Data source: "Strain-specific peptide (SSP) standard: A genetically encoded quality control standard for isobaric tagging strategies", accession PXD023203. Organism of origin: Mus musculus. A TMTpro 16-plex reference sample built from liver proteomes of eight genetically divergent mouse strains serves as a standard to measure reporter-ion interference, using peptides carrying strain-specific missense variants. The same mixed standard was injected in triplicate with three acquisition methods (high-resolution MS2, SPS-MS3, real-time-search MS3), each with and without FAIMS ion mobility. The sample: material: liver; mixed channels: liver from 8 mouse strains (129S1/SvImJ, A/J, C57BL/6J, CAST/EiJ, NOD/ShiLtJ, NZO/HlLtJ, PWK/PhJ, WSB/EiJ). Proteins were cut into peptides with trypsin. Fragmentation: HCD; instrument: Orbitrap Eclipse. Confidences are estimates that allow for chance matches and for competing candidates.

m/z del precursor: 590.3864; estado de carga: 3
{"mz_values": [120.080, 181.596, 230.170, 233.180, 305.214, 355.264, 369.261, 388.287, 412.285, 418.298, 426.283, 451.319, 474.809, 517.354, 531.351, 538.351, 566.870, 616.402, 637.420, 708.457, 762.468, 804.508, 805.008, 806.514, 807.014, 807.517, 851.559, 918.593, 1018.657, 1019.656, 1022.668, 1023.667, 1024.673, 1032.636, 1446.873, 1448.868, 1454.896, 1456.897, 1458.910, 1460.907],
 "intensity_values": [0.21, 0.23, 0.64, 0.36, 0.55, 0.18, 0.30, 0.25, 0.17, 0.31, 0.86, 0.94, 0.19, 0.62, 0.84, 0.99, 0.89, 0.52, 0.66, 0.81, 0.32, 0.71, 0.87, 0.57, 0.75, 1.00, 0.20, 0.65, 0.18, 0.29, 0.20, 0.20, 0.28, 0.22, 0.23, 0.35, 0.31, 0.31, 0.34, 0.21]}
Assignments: 451.319 y1+ +K(+304.21); 538.351 y2+ +S; 637.420 y3+ +V; 708.457 y4+ +A; 918.593 y6+ +PL; 1032.636 y7+ +N; 369.261 b1++ +(+304.21)-K(+304.21); 851.559 b2+ +N; 426.283 b2++; 474.809 b3++ +P; 531.351 b4++ +L; 566.870 b5++ +A; 616.402 b6++ +V; 804.508 y5-NH3+; 305.214 whole tag
Proposed peptide: (+304.21)-K(+304.21)NPLAVSK(+304.21) (almost certain)
Formula: C62[13C]21H144N14[15N]6O20
Explained intensity: 50%
Protein: 2-Hydroxyacid oxidase 1 (Hao1, Q9WU19)
Neutral mass: 1768.137 Da
Stretches of unproven order: none